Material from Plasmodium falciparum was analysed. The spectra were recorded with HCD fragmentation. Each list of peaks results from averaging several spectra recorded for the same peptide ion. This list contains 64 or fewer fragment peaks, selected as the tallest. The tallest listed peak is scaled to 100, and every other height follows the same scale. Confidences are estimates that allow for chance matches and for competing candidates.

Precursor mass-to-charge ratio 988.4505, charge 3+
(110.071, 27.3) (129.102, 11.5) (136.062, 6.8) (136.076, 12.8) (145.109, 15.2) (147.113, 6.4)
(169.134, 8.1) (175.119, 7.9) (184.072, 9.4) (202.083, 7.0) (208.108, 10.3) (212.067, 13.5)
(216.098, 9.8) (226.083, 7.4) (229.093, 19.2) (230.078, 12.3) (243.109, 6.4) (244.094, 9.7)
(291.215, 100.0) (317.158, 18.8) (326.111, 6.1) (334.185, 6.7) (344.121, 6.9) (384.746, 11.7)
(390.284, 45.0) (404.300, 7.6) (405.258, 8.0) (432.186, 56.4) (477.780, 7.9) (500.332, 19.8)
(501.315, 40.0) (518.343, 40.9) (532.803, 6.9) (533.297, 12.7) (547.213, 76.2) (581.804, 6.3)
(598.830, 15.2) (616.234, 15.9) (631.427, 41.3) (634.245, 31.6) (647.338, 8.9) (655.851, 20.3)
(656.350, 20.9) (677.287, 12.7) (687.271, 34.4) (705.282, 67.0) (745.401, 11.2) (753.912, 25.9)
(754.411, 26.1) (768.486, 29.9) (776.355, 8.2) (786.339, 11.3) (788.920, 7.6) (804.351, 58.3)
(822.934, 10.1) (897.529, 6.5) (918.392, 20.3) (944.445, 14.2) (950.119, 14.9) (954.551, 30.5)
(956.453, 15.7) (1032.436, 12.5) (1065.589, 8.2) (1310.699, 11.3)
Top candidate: [iTRAQ4plex]-GDDDSAVNNNGSS[Phospho]PVNNQGEHIQVK[iTRAQ4plex] (0.75); [iTRAQ4plex]-GDDDSAVNNNGS[Phospho]SPVNNQGEHIQVK[iTRAQ4plex] (0.20)
These differ only in where the modification sits.
Fragment matches (first sequence):
(110.071, 27.3)[H immonium] (129.102, 11.5)[none] (136.062, 6.8)[none] (136.076, 12.8)[none] (145.109, 15.2)[whole tag] (147.113, 6.4)[none]
(169.134, 8.1)[none] (175.119, 7.9)[none] (184.072, 9.4)[none] (202.083, 7.0)[none] (208.108, 10.3)[none] (212.067, 13.5)[none]
(216.098, 9.8)[none] (226.083, 7.4)[none] (229.093, 19.2)[int. NN] (230.078, 12.3)[none] (243.109, 6.4)[int. NQ] (244.094, 9.7)[none]
(291.215, 100.0)[y1] (317.158, 18.8)[b2] (326.111, 6.1)[none] (334.185, 6.7)[none] (344.121, 6.9)[none] (384.746, 11.7)[y5^2]
(390.284, 45.0)[y2] (404.300, 7.6)[none] (405.258, 8.0)[none] (432.186, 56.4)[b3] (477.780, 7.9)[y7^2] (500.332, 19.8)[y3-H2O]
(501.315, 40.0)[y3-NH3] (518.343, 40.9)[y3] (532.803, 6.9)[y8-H2O^2] (533.297, 12.7)[y8-NH3^2] (547.213, 76.2)[b4] (581.804, 6.3)[none]
(598.830, 15.2)[y9^2] (616.234, 15.9)[b5-H2O] (631.427, 41.3)[y4] (634.245, 31.6)[b5] (647.338, 8.9)[y10-NH3^2] (655.851, 20.3)[y10^2]
(656.350, 20.9)[y10^2+i] (677.287, 12.7)[a6] (687.271, 34.4)[b6-H2O] (705.282, 67.0)[b6] (745.401, 11.2)[y12-NH3^2] (753.912, 25.9)[y12^2]
(754.411, 26.1)[y12^2+i] (768.486, 29.9)[y5] (776.355, 8.2)[a7] (786.339, 11.3)[b7-H2O] (788.920, 7.6)[none] (804.351, 58.3)[b7]
(822.934, 10.1)[none] (897.529, 6.5)[y6] (918.392, 20.3)[b8] (944.445, 14.2)[none] (950.119, 14.9)[none] (954.551, 30.5)[y7]
(956.453, 15.7)[none] (1032.436, 12.5)[b9] (1065.589, 8.2)[y8-NH3] (1310.699, 11.3)[y10]